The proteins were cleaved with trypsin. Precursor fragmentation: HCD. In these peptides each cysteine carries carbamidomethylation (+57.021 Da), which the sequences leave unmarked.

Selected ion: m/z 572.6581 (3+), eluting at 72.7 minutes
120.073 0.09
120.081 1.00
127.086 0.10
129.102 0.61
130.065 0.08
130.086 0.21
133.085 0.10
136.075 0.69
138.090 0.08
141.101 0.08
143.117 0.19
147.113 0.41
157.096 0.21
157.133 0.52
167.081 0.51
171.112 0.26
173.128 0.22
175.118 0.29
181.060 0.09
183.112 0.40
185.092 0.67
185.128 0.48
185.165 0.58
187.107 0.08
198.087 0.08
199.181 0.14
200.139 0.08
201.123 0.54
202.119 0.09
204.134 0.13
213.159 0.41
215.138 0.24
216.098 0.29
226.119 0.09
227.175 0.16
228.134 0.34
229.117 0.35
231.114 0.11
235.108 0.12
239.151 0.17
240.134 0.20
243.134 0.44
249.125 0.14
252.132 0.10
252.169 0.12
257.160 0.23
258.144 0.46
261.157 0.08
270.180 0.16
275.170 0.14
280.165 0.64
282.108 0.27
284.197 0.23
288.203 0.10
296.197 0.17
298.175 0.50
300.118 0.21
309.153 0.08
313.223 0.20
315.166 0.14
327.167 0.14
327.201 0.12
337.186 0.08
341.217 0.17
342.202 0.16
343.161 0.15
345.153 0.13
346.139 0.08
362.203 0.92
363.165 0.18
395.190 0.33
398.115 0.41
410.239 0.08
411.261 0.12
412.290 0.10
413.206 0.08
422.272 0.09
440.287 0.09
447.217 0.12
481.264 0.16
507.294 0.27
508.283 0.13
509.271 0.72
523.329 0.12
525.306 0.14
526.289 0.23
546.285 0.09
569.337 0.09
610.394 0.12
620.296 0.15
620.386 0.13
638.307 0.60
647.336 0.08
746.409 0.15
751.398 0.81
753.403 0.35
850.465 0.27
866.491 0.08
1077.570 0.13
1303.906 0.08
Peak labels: 147.113 is y1 +K | 275.170 is y2 +Q | 138.090 is y2++ | 362.203 is y3 +S | 509.271 is y4 +F | 638.307 is y5 +E | 751.398 is y6 +L | 850.465 is y7 +V | 229.117 is b2 +ID | 413.206 is b4 +PS | 526.289 is b5 +I | 753.403 is b8 +LGG | 866.491 is b9 +L | 129.102 is y1-H2O | 130.086 is y1-NH3 | 257.160 is y2-H2O | 258.144 is y2-NH3 | 620.296 is y5-H2O | 395.190 is b4-H2O | 508.283 is b5-H2O | 201.123 is a2 | 298.175 is a3 | 228.134 is int(LGG) | 270.180 is int(GLV) | 282.108 is int(DPS-H2O) | 284.197 is int(ILG) | 300.118 is int(DPS) | 327.201 is int(GGLV) | 341.217 is int(ILGG) | 342.202 is int(VLE) | 345.153 is int(FSQ-H2O) | 363.165 is int(FSQ) | 411.261 is int(PSIL) | 525.306 is int(PSILGG) | 120.081 is immonium F
Candidates:
- IDPSILGGLVLEFSQK	high
Mods: none
Explained intensity: 47%
Bonds covered: 11 of 15
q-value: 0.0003
Order not shown by the fragments: I1-D2, P3-S4, L6-G8